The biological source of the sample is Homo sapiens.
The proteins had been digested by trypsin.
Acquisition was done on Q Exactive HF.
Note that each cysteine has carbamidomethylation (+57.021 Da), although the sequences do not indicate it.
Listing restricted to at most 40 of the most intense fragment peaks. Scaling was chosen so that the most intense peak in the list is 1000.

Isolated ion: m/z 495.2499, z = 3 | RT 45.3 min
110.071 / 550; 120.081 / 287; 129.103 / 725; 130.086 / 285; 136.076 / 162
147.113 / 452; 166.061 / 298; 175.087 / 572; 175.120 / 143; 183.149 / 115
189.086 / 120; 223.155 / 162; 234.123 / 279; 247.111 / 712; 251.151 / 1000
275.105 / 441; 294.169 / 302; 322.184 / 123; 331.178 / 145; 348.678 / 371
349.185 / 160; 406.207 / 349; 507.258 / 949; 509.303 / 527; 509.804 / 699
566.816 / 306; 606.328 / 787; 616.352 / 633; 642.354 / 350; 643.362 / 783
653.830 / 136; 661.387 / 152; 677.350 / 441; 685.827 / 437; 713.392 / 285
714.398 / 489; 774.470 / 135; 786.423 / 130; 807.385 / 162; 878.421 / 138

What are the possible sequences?
IDRFM(ox)QAVTGW(ox)K
Conf.: 90%

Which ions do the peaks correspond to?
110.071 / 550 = none; 120.081 / 287 = imm. F; 129.103 / 725 = y1-18; 130.086 / 285 = y1-17; 136.076 / 162 = none
147.113 / 452 = y1; 166.061 / 298 = none; 175.087 / 572 = none; 175.120 / 143 = none; 183.149 / 115 = none
189.086 / 120 = none; 223.155 / 162 = none; 234.123 / 279 = none; 247.111 / 712 = none; 251.151 / 1000 = none
275.105 / 441 = none; 294.169 / 302 = none; 322.184 / 123 = none; 331.178 / 145 = y2-18; 348.678 / 371 = none
349.185 / 160 = y2; 406.207 / 349 = y3; 507.258 / 949 = y4; 509.303 / 527 = none; 509.804 / 699 = none
566.816 / 306 = none; 606.328 / 787 = y5; 616.352 / 633 = none; 642.354 / 350 = none; 643.362 / 783 = none
653.830 / 136 = y11-64^2+; 661.387 / 152 = none; 677.350 / 441 = y6; 685.827 / 437 = y11^2+; 713.392 / 285 = none
714.398 / 489 = none; 774.470 / 135 = none; 786.423 / 130 = none; 807.385 / 162 = b6; 878.421 / 138 = b7

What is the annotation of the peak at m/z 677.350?
Ion: y6. m/z: 677.350. Corresponds to the last 6 residues (AVTGWK), charge 1+.

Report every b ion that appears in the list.
b6 and b7.

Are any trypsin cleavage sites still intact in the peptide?
It contains 1, located after R3.